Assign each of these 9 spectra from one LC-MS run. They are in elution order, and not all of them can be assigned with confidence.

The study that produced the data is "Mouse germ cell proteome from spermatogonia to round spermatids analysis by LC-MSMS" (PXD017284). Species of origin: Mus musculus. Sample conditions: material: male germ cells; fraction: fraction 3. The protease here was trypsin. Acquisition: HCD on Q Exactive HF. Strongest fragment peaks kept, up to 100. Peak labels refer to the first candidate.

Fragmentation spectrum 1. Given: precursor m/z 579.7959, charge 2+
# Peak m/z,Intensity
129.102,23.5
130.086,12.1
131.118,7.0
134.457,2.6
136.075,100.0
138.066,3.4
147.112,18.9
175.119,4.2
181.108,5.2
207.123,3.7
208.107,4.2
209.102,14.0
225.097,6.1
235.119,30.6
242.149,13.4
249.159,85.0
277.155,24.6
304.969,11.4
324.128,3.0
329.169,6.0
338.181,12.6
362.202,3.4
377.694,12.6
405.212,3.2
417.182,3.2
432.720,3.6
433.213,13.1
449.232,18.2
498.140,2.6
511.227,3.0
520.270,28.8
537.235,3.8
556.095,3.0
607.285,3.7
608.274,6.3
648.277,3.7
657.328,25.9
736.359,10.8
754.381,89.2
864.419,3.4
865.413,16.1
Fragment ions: y1-H2O at 129.10, y1-NH3 at 130.09, imm. Y at 136.08, y1 at 147.11, int HA-CO at 181.11, int PH-CO at 207.12, int HA at 209.10, int PH at 235.12, int LQ at 242.15, a2 at 249.16, b2 at 277.16, y7^2 at 329.17, y4 at 362.20, y8^2 at 377.69, b3 at 405.21, y9-H2O^2 at 432.72, y9-NH3^2 at 433.21, y5 at 449.23, y6 at 520.27, int PHASSG at 537.24, y7 at 657.33, y8 at 754.38, y9-NH3 at 865.41
Best hit: YLQPHASSGAK 0.99
Elemental formula: C51H79N15O16; Cleavage: one end was not made by the enzyme

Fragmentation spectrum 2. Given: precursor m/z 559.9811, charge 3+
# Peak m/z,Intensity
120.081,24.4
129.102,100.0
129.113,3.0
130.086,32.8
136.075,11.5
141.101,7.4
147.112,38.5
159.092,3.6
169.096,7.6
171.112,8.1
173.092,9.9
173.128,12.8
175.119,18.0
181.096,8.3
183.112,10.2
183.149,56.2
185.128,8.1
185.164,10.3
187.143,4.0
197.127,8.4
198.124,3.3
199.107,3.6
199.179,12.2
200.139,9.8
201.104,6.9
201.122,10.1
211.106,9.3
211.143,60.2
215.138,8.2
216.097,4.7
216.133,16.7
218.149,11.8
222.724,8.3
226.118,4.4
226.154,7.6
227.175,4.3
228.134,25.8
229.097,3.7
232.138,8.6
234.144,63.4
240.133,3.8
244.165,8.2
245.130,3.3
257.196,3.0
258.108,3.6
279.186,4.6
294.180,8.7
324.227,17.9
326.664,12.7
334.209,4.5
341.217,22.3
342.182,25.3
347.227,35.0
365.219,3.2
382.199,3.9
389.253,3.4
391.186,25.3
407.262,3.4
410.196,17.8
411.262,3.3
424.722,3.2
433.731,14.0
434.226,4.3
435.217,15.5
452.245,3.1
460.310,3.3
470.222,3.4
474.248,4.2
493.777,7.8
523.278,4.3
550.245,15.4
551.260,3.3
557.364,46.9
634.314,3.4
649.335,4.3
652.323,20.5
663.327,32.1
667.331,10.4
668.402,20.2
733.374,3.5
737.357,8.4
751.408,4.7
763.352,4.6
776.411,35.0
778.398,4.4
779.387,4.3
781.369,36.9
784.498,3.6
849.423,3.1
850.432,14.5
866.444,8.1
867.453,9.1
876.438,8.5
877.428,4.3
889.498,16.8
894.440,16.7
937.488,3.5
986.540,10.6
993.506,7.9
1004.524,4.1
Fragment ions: b2^2 at 129.10, y1-NH3 at 130.09, y1 at 147.11, int IS-CO at 173.13, int IS-H2O at 183.11, int PI-CO at 183.15, int QP-CO at 198.12, int II-CO at 199.18, int VQ-CO at 200.14, int IS at 201.12, int PI at 211.14, y2-H2O at 216.13, int QP at 226.12, int II at 227.18, int VQ at 228.13, y2 at 234.14, b2 at 257.20, y5^2 at 279.19, int PII at 324.23, b5^2 at 326.66, y6-H2O^2 at 334.21, int IVQ at 341.22, y3 at 347.23, a3 at 382.20, b6^2 at 391.19, b3 at 410.20, int PIIS at 411.26, y4 at 460.31, b4 at 523.28, y5 at 557.36, b5-H2O at 634.31, b5 at 652.32, y6-NH3 at 668.40, b6-H2O at 763.35, b6 at 781.37, y7 at 784.50, b7-H2O at 876.44, b7-NH3 at 877.43, b7 at 894.44, b8 at 993.51
Best hit: KKELEEIVQPIISK with an aluminium ion in place of three protons (+23.958 Da); the site is not settled 0.90

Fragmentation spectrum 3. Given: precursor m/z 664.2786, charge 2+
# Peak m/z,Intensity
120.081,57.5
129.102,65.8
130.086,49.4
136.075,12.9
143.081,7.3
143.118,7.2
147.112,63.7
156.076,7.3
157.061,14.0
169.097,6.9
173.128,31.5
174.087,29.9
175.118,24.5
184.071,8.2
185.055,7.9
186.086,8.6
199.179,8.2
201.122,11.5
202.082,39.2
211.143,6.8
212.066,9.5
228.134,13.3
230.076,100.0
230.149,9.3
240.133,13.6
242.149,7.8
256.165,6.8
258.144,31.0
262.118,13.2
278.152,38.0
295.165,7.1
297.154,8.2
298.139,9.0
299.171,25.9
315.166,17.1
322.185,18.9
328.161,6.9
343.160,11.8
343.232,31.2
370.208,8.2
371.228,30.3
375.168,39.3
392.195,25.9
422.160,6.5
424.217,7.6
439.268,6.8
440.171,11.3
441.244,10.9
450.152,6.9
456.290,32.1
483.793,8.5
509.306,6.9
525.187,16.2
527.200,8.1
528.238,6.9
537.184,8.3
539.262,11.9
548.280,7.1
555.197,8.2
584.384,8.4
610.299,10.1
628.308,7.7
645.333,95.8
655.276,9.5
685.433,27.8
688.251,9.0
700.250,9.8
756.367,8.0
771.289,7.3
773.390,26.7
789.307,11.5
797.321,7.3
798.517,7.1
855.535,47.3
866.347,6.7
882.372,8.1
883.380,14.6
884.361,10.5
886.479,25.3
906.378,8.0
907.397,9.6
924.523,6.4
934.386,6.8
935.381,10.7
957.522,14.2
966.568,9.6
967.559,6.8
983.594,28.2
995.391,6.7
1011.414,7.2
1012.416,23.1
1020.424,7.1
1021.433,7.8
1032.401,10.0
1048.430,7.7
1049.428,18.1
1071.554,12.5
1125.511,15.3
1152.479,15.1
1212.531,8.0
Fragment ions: imm. F at 120.08, y1-H2O at 129.10, y1-NH3 at 130.09, imm. Y at 136.08, y1 at 147.11, a2 at 174.09, b2-H2O at 184.07, b2-NH3 at 185.06, b2 at 202.08, y2 at 278.15, b3-H2O at 297.15, b3-NH3 at 298.14, b3 at 315.17, y3-NH3 at 375.17, y3 at 392.20, b4-H2O at 450.15, a5 at 527.20, b5-H2O at 537.18, y4 at 539.26, b5 at 555.20, y5 at 610.30, precursor-H2O^2 at 655.28, b6-H2O at 700.25, b7-H2O at 771.29, y8-H2O at 995.39, b9-H2O at 1032.40
Best hit: NSLESYAFNMK plus an aluminium ion in place of three protons (+23.958 Da), site not determined 0.90

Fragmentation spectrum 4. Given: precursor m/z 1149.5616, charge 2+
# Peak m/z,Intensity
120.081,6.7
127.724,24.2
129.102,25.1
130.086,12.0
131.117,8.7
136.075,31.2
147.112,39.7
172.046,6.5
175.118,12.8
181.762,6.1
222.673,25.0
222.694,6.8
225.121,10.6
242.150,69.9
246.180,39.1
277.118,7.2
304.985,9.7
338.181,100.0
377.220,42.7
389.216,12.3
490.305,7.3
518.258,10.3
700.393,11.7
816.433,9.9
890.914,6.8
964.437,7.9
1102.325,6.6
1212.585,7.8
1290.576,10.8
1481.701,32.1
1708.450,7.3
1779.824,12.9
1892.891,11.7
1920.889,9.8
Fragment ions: imm. F at 120.08, y1-H2O at 129.10, y1-NH3 at 130.09, imm. Y at 136.08, y1 at 147.11, b2-NH3 at 225.12, b2 at 242.15, y2 at 246.18, int FE at 277.12, y3 at 377.22, b3 at 389.22, y4 at 490.31, b4 at 518.26, y6 at 816.43, b11 at 1212.59, b14 at 1481.70, b17 at 1920.89
Best hit: LQFEPAGRPESPGDYYLMVK with an M+1 precursor 0.90
Elemental formula: C105H157N25O31S

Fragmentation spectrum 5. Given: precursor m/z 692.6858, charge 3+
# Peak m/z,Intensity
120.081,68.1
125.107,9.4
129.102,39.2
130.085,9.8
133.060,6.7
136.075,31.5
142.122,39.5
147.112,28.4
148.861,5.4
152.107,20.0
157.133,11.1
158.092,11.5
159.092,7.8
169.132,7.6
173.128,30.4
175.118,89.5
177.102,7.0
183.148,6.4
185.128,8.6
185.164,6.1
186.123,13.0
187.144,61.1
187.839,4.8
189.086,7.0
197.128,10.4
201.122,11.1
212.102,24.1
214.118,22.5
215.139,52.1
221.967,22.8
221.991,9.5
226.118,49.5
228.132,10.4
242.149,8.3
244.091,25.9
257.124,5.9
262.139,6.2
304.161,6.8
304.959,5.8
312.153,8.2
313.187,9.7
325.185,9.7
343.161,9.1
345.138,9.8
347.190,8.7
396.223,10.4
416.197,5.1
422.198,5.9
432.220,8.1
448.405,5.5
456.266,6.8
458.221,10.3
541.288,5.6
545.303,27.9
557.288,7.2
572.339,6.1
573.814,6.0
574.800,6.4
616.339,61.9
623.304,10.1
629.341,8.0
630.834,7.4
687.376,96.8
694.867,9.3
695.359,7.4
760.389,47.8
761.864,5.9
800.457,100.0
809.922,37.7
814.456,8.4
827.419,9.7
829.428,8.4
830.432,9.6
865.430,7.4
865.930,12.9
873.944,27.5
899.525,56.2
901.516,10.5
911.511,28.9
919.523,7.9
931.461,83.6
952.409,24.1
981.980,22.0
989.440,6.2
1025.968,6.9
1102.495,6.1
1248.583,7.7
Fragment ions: nothing assigned
Best hit: no peptide assigned

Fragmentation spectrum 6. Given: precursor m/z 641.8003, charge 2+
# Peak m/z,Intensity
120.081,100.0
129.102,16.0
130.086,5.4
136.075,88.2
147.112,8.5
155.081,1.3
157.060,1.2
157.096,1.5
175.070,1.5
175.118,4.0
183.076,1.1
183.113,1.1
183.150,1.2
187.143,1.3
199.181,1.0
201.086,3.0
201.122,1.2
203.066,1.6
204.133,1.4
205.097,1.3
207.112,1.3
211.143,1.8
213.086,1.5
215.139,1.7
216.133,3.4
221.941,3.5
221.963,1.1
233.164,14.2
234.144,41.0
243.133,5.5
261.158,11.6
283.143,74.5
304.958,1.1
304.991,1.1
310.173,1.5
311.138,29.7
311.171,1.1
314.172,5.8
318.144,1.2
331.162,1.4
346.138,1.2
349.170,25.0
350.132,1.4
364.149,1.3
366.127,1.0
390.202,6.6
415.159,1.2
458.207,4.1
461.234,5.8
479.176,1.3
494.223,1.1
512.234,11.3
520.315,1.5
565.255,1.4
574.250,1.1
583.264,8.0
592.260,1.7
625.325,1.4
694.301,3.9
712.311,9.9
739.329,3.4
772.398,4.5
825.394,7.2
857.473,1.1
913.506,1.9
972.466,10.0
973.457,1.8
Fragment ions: imm. F at 120.08, y1-H2O at 129.10, y1-NH3 at 130.09, imm. Y at 136.08, y1 at 147.11, int N(+0.98)S-CO at 175.07, int EA-H2O at 183.08, int EA at 201.09, int N(+0.98)S at 203.07, int LE-CO at 215.14, y2-H2O at 216.13, int FL-CO at 233.16, y2 at 234.14, int LE at 243.13, int FL at 261.16, a2 at 283.14, b2 at 311.14, int LEA at 314.17, y3-H2O at 331.16, int EAY-H2O at 346.14, y3 at 349.17, int AYN(+0.98) at 350.13, int EAY at 364.15, int YN(+0.98)S at 366.13, int FLE at 390.20, b3 at 458.21, int FLEA at 461.23, int EAYN(+0.98) at 479.18, y4-H2O at 494.22, y4 at 512.23, y5-H2O at 565.26, y5 at 583.26, y6-H2O at 694.30, y6 at 712.31, y7 at 825.39, y8 at 972.47
Best hit: FYFLEAYN(+0.98)SK 0.99
Elemental formula: C63H83N11O18

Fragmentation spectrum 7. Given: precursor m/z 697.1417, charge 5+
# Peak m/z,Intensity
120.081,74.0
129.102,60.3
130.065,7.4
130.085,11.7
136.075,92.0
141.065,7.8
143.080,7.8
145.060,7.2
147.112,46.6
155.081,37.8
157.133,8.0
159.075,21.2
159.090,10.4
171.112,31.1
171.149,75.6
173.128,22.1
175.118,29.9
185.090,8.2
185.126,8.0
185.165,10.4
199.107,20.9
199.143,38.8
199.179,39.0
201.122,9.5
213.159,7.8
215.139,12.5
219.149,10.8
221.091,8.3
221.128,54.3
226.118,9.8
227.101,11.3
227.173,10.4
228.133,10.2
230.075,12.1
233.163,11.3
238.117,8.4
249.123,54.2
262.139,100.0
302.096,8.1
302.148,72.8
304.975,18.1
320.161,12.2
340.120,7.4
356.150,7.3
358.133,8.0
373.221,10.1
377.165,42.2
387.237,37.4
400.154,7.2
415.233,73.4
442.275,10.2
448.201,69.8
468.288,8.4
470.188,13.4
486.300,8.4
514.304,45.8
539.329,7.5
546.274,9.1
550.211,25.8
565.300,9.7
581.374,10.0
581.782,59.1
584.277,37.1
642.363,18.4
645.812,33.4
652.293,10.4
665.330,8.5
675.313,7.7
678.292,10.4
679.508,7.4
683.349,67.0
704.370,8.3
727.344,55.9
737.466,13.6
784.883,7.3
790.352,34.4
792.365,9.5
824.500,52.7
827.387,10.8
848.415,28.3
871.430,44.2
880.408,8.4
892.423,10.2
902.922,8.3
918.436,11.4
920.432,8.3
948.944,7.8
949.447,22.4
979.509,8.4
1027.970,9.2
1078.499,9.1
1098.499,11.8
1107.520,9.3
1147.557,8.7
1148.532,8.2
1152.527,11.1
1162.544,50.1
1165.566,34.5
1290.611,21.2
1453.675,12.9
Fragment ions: imm. F at 120.08, imm. Y at 136.08, a2 at 171.15, y1 at 175.12, b2 at 199.14, int GAP at 226.12, int GGD at 230.08, int PGF at 302.15, int QGGD at 358.13, int PFK at 373.22, int PGFI at 415.23, y4 at 546.27, y9^2 at 581.78, y11^2 at 645.81, y5 at 675.31, y12^2 at 727.34, y6 at 790.35, y7 at 918.44, y16^2 at 920.43, y17^2 at 948.94, y17^2+i at 949.45, y19^2 at 1027.97, y20^2 at 1078.50, y21-NH3^2 at 1098.50, y22-H2O^2 at 1148.53, y9 at 1162.54, y11 at 1290.61, y12 at 1453.68
Best hit: VVPGFIVQGGDPTGTGTGGESIYGAPFKDEFHSR with an M+2 precursor 0.90
Elemental formula: C156H231N41O50

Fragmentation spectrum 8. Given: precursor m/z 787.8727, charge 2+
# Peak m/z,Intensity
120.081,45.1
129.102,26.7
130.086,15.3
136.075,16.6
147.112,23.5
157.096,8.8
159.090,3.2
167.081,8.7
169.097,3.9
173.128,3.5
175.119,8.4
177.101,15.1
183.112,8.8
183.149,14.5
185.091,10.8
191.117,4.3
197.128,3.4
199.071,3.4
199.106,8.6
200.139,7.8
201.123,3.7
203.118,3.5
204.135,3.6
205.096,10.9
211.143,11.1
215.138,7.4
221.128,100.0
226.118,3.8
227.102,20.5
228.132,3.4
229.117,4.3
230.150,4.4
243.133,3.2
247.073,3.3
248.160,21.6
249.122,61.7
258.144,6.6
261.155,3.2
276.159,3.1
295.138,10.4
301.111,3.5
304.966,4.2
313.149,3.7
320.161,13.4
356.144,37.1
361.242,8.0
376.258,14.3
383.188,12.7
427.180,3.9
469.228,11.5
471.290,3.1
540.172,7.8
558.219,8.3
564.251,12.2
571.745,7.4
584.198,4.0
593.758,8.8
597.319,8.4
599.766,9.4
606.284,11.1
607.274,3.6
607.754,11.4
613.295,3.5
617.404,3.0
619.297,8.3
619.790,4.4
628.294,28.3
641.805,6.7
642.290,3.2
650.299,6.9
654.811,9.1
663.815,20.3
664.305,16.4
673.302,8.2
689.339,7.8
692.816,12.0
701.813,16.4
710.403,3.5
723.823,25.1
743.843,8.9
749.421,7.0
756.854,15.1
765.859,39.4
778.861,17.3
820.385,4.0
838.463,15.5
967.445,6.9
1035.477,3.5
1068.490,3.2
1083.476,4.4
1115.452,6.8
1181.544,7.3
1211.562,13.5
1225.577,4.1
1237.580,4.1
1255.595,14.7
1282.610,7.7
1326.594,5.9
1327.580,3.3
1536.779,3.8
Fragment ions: imm. F at 120.08, y1-H2O at 129.10, y1-NH3 at 130.09, y1 at 147.11, a2 at 221.13, y2-H2O at 230.15, y2 at 248.16, b2 at 249.12, b3 at 320.16, y3 at 361.24, b5 at 584.20, y11-H2O^2 at 619.30, y11-NH3^2 at 619.79, y11^2 at 628.29, y12-H2O^2 at 654.81, y12^2 at 663.82, y7 at 749.42, precursor-H2O^2 at 778.86, b10 at 1115.45, y11-H2O at 1237.58, y11 at 1255.60, b12 at 1327.58
Best hit: TFAPEEISAMVLTK, carrying a calcium ion in place of two protons (+37.947 Da) at an undetermined site 0.90

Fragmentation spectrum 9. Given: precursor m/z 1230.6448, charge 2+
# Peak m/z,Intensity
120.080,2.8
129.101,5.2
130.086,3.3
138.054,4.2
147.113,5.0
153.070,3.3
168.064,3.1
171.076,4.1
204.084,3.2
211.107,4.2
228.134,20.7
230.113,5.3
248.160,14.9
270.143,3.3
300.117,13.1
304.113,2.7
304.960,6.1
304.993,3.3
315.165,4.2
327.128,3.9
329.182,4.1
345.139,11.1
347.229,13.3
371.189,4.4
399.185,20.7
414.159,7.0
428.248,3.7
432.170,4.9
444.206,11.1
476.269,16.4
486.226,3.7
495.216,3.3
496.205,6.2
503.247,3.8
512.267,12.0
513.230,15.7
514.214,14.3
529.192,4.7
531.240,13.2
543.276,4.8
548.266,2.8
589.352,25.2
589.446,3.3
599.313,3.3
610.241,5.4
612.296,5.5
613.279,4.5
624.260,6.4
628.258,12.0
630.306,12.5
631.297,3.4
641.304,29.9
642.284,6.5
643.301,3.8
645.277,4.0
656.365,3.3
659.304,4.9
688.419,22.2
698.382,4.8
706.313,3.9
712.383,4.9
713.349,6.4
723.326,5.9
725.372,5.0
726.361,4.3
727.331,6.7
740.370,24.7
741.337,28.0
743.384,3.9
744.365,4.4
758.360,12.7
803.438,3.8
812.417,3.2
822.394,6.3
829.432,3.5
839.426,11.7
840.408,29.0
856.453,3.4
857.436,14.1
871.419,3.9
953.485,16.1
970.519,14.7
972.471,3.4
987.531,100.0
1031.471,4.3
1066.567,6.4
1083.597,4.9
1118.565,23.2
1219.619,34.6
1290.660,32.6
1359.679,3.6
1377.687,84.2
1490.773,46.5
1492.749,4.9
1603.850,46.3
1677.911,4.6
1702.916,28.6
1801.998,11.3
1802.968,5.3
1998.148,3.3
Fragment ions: y1-H2O at 129.10, y1-NH3 at 130.09, y1 at 147.11, b2-NH3 at 211.11, b2 at 228.13, int TQ at 230.11, y2 at 248.16, int PSD at 300.12, int SN(+0.98)T at 304.11, b3 at 315.17, int N(+0.98)TQ-H2O at 327.13, int TQV at 329.18, int N(+0.98)TQ at 345.14, y3 at 347.23, int PSDV at 399.19, int TQVV at 428.25, int SN(+0.98)TQ at 432.17, int N(+0.98)TQV at 444.21, y4 at 476.27, a5 at 503.25, int PSDVL at 512.27, b5-H2O at 513.23, b5-NH3 at 514.21, b5 at 531.24, y5 at 589.35, b6 at 659.30, y6 at 688.42, b7-NH3 at 741.34, b7 at 758.36, y7 at 803.44, b8-H2O at 839.43, b8-NH3 at 840.41, b8 at 857.44, b9-NH3 at 953.49, b9 at 970.52, y9 at 987.53, b10-NH3 at 1066.57, b10 at 1083.60, y10 at 1118.57, y11 at 1219.62, y12 at 1290.66, y13-H2O at 1359.68, y13 at 1377.69, y14 at 1490.77, y15 at 1603.85, y16 at 1702.92, y17 at 1802.00
Best hit: LNSN(+0.98)TQVVLLSATMPSDVLEVTK 0.95
Elemental formula: C106H182N26O38S